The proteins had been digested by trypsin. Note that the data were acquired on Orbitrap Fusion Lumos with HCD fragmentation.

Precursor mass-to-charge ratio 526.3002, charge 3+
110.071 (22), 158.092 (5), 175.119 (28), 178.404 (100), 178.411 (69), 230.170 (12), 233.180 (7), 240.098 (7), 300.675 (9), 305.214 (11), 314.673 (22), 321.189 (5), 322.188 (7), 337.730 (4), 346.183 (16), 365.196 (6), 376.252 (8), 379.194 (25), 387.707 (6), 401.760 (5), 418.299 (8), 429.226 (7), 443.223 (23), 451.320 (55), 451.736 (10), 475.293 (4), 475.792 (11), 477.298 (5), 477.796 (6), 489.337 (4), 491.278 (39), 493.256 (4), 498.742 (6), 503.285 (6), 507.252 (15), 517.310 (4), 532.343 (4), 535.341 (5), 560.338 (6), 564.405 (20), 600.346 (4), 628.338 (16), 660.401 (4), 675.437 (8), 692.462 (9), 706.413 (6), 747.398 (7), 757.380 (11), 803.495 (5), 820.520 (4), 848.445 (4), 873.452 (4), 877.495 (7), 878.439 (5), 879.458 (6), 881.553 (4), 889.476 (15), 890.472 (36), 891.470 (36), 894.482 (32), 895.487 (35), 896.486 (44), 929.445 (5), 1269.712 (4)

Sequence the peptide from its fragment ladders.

The precursor is at m/z 526.3002, its charge is 3+, and its neutral mass is 1575.879 Da.

With water plus a proton (19.018) as the starting point, the y ladder from the C-terminus reads:
y1 451.320: +432.302 = K(+304.21)
y2 564.405: +113.085 = L/I
y3 692.462: +128.057 = Q
y4 820.520: +128.058 = Q
Delta mass, final y ion to intact peptide (MH+): 756.37 = a stretch that the mass alone does not identify

b-ion series, N-terminus onward, starting at 1.007 (a proton):
b1 376.252: +375.245 = A with the terminal +304.21
b2 491.278: +115.026 = D
b3 628.338: +137.060 = H
b4 757.380: +129.042 = E

Answer: the peptide is [TMTpro]-ADHEQQIK[TMTpro], with calculated mass 1575.887 Da. Caveat: nothing in these steps tells L from I.

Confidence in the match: high, 90%
Assignments: imm(H) 110.071, tag ion 305.214, b3++ 314.673, b1 376.252, b4++ 379.194, b5++ 443.223, y1 451.320, b2 491.278, b6-NH3++ 498.742, b6++ 507.252, y2 564.405, a3 600.346, b3 628.338, y3-NH3 675.437, y3 692.462, b4 757.380, y4-NH3 803.495, y4 820.520